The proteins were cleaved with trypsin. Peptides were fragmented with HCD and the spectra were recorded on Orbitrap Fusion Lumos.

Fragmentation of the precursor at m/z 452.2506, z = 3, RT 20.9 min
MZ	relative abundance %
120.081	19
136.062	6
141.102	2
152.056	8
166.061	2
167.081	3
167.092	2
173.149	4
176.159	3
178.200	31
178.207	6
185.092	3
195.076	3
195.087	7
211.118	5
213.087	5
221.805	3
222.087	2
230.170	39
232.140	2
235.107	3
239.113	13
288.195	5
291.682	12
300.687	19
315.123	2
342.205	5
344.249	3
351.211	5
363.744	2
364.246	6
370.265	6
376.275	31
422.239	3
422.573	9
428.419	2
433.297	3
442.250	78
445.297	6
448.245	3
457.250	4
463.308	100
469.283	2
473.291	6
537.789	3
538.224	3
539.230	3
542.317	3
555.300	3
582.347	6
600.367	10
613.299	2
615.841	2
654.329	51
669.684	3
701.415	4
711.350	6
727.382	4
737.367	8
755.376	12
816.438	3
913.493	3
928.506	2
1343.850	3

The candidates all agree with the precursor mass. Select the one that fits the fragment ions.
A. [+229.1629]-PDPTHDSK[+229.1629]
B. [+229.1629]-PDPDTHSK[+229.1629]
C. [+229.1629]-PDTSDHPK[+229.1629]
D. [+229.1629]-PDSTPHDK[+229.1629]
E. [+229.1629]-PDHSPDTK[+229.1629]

The answer is B. Number of matched b and y ions: 6 for A, 12 for B, 4 for C, 5 for D and 4 for E.

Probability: 99%
Fragment matches: y2 (463.31); b2 (442.25); b4 (654.33); intact tag (230.17); y1 (376.28); y3^2 (300.69); int TH (239.11); y3-18^2 (291.68); b5 (755.38); y3 (600.37); b5-18 (737.37); y2-18 (445.30); int DP (213.09); y4-18^2 (342.21); y4^2 (351.21); int TH-28 (211.12); a5 (727.38); y6^2 (457.25); y4 (701.42); y6-18^2 (448.25); y5 (816.44); y6 (913.49); int PDTHS (538.22); int DP-28 (185.09)